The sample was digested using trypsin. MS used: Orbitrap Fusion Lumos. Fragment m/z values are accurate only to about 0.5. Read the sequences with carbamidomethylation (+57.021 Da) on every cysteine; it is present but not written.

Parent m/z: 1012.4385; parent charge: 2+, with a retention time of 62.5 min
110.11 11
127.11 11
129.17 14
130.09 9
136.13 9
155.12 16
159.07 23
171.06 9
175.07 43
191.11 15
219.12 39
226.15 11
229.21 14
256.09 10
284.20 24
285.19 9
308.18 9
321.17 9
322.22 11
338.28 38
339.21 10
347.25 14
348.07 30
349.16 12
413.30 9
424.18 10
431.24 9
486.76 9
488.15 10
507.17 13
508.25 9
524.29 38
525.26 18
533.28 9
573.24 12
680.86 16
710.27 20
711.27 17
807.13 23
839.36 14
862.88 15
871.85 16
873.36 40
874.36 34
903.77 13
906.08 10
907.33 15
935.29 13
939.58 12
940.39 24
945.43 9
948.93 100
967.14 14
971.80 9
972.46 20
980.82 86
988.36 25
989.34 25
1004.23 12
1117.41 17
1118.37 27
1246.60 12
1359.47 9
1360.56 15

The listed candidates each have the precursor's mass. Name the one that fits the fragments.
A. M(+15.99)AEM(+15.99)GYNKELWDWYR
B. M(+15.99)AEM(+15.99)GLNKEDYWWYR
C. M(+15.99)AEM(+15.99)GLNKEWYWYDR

Candidate B: M(+15.99)AEM(+15.99)GLNKEDYWWYR.

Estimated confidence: confident, 99%
Annotated peaks: 175.07: y1, 338.28: y2, 524.29: y3, 710.27: y4, 873.36: y5, 988.36: y6, 1117.41: y7, 1359.47: y9, 219.12: b2, 348.07: b3, 907.33: b8, 507.17: y3-NH3, 191.11: a2, 136.13: Y immonium, 159.07: W immonium